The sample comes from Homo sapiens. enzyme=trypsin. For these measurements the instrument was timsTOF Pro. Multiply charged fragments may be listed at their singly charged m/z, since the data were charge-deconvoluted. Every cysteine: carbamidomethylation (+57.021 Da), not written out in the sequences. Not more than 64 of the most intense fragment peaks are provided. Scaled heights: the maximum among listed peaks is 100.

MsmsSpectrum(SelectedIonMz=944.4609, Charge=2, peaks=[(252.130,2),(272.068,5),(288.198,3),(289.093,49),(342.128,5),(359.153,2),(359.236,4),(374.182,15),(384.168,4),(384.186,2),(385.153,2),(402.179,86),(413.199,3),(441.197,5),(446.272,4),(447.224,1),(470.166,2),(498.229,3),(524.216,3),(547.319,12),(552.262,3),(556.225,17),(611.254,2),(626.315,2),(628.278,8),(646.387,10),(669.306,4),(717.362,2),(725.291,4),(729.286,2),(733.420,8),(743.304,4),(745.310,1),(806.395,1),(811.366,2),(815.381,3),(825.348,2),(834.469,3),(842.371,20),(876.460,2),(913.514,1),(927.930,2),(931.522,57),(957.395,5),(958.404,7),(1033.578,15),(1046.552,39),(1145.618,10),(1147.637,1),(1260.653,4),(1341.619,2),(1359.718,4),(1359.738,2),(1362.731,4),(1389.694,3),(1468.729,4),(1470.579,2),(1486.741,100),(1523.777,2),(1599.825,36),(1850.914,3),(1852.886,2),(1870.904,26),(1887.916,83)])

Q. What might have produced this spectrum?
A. CQLPEDVDPTSVTSALR - confident, 99%

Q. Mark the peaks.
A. 272.068 (b2-17), 288.198 (y2), 289.093 (b2), 342.128 (int. PED), 359.236 (y3), 374.182 (a3), 384.168 (b3-18), 385.153 (b3-17), 402.179 (b3), 441.197 (int. PEDV), 446.272 (y4), 547.319 (y5), 556.225 (int. PEDVD), 611.254 (b5-17), 628.278 (b5), 646.387 (y6), 725.291 (b6-18), 733.420 (y7), 743.304 (b6), 825.348 (b7-17), 834.469 (y8), 842.371 (b7), 913.514 (y9-18), 931.522 (y9), 957.395 (b8), 1046.552 (y10), 1145.618 (y11), 1260.653 (y12), 1341.619 (b12), 1389.694 (y13), 1468.729 (y14-18), 1486.741 (y14), 1599.825 (y15), 1887.916 (precursor)

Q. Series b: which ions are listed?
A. b2, b3, b5, b6, b7, b8 and b12.